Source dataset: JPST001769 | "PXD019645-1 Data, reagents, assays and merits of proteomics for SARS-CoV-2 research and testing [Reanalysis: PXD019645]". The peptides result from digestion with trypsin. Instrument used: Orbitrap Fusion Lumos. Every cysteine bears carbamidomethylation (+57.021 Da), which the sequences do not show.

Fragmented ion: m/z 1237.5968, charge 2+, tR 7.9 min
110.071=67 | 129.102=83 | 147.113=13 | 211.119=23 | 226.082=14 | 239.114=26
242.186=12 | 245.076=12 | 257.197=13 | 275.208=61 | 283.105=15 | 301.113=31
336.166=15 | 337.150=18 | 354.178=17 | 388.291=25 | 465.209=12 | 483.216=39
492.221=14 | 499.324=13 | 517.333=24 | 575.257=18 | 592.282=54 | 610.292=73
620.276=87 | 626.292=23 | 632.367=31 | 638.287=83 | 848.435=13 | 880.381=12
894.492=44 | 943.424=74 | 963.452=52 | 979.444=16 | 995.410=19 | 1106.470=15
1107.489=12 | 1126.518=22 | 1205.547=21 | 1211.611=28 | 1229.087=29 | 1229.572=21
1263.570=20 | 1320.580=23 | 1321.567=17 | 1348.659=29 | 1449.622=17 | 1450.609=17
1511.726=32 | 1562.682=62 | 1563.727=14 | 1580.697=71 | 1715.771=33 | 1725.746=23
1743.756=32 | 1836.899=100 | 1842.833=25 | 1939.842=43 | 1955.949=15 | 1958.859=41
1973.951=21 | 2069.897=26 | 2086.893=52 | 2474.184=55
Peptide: ENGVTHPIDYHTTDYVDEIKK
Certainty: 0.99
Alternative assignments: none
Mods: none
Mass error: +1.2 ppm
Bond coverage: 14 of 20
Precursor neutral mass: 2473.179 Da
Residues the ladder does not order: E1-G3, V4-T5, P7-I8, T12-D14
Explained peaks: H immonium = 110.07; y1-H2O = 129.10; y1 = 147.11; TH-CO internal = 211.12; b2-H2O = 226.08; TH internal = 239.11; IK internal = 242.19; DE internal = 245.08; y2-H2O = 257.20; y2 = 275.21; b3-H2O = 283.11; b3 = 301.11; THP internal = 336.17; y3 = 388.29; b5-H2O = 483.22; y4-H2O = 499.32; y4 = 517.33; a6 = 610.29; b6-H2O = 620.28; PIDYH internal = 626.29; y5 = 632.37; b6 = 638.29; b8 = 848.44; y7 = 894.49; b9 = 963.45; b17^2+ = 979.44; b10 = 1126.52; y10 = 1211.61; parent-NH3^2+ = 1229.09; b11 = 1263.57; y11 = 1348.66; y12 = 1511.73; b14-H2O = 1562.68; b14 = 1580.70; a15 = 1715.77; b15-H2O = 1725.75; b15 = 1743.76; y15 = 1836.90; b16 = 1842.83; b17-H2O = 1939.84; y16-H2O = 1955.95; y16 = 1973.95; b18 = 2086.89; parent = 2474.18